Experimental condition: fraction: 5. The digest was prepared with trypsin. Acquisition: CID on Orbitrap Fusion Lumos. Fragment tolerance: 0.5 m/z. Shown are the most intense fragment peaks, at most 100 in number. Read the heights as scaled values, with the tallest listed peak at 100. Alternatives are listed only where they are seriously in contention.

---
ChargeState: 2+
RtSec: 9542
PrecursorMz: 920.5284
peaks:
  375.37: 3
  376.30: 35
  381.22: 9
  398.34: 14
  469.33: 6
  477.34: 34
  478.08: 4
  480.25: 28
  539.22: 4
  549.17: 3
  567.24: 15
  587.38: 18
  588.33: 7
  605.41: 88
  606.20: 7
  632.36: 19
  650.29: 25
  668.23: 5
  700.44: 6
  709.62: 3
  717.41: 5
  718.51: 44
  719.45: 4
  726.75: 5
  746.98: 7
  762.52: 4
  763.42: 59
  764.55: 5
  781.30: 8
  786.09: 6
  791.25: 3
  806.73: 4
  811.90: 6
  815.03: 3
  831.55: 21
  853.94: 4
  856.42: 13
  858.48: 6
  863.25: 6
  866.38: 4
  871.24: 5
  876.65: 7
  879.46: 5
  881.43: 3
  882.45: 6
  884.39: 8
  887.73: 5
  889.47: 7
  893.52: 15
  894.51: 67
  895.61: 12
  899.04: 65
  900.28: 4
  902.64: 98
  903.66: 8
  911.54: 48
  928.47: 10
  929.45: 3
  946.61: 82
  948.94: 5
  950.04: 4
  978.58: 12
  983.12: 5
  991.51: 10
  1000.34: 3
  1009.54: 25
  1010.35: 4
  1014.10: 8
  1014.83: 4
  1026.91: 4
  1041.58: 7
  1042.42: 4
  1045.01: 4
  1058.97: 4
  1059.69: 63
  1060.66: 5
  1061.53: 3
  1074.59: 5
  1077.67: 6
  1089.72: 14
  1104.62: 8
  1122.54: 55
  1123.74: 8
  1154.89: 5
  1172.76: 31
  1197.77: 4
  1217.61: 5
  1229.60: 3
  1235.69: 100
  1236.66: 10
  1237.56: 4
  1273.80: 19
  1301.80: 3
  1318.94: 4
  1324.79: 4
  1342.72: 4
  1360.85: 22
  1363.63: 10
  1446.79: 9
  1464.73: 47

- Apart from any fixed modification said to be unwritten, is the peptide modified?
  Reportable modification: yes; a TMT 6/10/11-plex tag on the N-terminus, trioxidation on C1 and a TMT 6/10/11-plex tag on K12.

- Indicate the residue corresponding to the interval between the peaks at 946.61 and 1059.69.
  The gap amounts to 113.08; the matching residue is leucine or isoleucine (L/I) at residue mass 113.08.

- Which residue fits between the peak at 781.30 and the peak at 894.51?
  gap=113.21; residue=leucine or isoleucine (L/I); residue mass=113.08

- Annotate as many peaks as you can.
  376.30: y(1), 477.34: y(2), 605.41: y(3), 718.51: y(4), 831.55: y(5), 946.61: y(6), 1059.69: y(7), 1172.76: y(8), 1273.80: y(9), 1360.85: y(10), 381.22: b(1), 480.25: b(2), 567.24: b(3), 668.23: b(4), 781.30: b(5), 894.51: b(6), 1009.54: b(7), 1122.54: b(8), 1235.69: b(9), 1363.63: b(10), 1464.73: b(11), 700.44: y(4)-H2O, 1041.58: y(7)-H2O, 549.17: b(3)-H2O, 650.29: b(4)-H2O, 763.42: b(5)-H2O, 991.51: b(7)-H2O, 1104.62: b(8)-H2O, 1217.61: b(9)-H2O, 1446.79: b(11)-H2O, 539.22: a(3), 911.54: parent-H2O(2+), 719.45: y(4) 13C, 764.55: b(5)-H2O 13C, 895.61: b(6) 13C, 1010.35: b(7) 13C, 1042.42: y(7)-H2O 13C, 1060.66: y(7) 13C, 1123.74: b(8) 13C, 1236.66: b(9) 13C

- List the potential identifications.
  [TMT6plex]-C[Trioxidation]VSTLLDLIQTK[TMT6plex]
Certainty: good, 90%